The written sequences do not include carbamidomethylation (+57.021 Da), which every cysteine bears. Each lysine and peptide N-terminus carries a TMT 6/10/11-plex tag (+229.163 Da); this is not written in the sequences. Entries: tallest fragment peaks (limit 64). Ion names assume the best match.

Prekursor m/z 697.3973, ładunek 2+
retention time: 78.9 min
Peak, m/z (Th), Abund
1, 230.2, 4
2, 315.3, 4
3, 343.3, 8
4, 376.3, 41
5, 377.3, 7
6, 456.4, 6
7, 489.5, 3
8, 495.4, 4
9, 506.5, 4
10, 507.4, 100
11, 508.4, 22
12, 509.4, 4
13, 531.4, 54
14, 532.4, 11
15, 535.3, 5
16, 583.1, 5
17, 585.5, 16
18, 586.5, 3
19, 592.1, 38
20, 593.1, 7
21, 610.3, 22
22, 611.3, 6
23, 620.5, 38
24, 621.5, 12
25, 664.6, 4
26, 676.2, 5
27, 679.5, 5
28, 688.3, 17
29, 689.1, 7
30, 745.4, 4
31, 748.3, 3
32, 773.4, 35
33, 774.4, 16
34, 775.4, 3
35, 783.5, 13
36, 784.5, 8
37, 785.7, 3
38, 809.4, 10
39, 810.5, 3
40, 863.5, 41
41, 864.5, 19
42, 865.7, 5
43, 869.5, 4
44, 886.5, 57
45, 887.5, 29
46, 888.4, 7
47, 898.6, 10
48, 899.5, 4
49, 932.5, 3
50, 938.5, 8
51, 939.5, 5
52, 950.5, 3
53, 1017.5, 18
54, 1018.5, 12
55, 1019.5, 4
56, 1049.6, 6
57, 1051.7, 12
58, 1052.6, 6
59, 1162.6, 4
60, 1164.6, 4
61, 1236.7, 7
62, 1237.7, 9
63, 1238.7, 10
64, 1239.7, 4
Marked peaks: y5 (531.4), y7 +YD (809.4), y8 +E (938.5), y9 +L (1051.7), b1 +L (343.3), b2 +L (456.4), b3 +E (585.5), b5 +YD (863.5), b6 +S (950.5), b7 +V (1049.6), b8 +L (1162.6), b6-H2O (932.5), a1 (315.3), prec-H2O²⁺ (688.3), y5 iso1 (532.4), b3 iso1 (586.5), y7 iso1 (810.5), b5 iso1 (864.5), y8 iso1 (939.5), y9 iso1 (1052.6)
Possible peptides:
1. LLEYDSVLGR (confident)
Modifications: only the fixed ones
Chemical formula: C60[13C]4H105N14[15N]O19
Calculated mass: 1392.7816 Da
Precursor error: -1.1 ppm
Share of listed intensity explained: 28%
Backbone bonds with an ion: 7 of 9
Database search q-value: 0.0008
Termini: one end was not made by the enzyme
Order not fixed by the main ion series: Y4-D5, G9-R10

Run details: Source species: Synechococcus elongatus PCC 7942 = FACHB-805. The sample: strain: PCC 7942; time: dawn; extract: soluble supernatant fraction. Peptides were generated by digestion with trypsin. Instrument = Orbitrap Fusion Lumos; fragmentation = CID. Fragment m/z values are accurate only to about 0.5.